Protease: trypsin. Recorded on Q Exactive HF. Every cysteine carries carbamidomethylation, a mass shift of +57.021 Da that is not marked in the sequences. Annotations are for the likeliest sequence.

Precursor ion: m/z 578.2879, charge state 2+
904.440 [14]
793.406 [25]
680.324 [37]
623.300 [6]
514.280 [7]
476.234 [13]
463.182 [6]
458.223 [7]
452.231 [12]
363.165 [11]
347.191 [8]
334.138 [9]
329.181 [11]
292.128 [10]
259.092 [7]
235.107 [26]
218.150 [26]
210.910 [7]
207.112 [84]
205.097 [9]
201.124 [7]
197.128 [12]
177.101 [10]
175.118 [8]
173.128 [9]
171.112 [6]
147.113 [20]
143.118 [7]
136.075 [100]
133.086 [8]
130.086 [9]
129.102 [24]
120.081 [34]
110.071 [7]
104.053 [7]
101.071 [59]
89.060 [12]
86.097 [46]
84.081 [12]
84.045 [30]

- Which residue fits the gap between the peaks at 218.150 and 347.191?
  The gap is 129.041, which matches glutamate (E), residue mass 129.043.

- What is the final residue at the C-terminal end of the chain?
  K (lysine).

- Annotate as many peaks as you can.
  147.113 y1, 218.150 y2, 347.191 y3, 623.300 y5, 793.406 y7, 235.107 b2, 363.165 b3, 129.102 y1-H2O, 130.086 y1-NH3, 201.124 y2-NH3, 329.181 y3-H2O, 458.223 y4-H2O, 904.440 y8-NH3, 452.231 y8-H2O^2+, 207.112 a2, 143.118 int LG-CO, 171.112 int LG, 177.101 int GF-CO, 205.097 int GF, 259.092 int EE, 292.128 int YQ, 334.138 int GFE, 463.182 int GFEE, 84.045 E-H2O immonium, 84.081 K-NH3 immonium, 86.097 L/I immonium, 101.071 Q immonium, 120.081 F immonium, 136.075 Y immonium

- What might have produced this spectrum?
  AYQLGFEEAK, very high, 99%

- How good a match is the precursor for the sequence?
  A theoretical m/z of 578.2877 puts the error at +0.4 ppm.

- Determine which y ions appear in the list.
  y1, y2, y3, y5 and y7.

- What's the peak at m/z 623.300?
  At m/z 623.300 the ion is y5, which denotes the last 5 residues (FEEAK), charge 1+.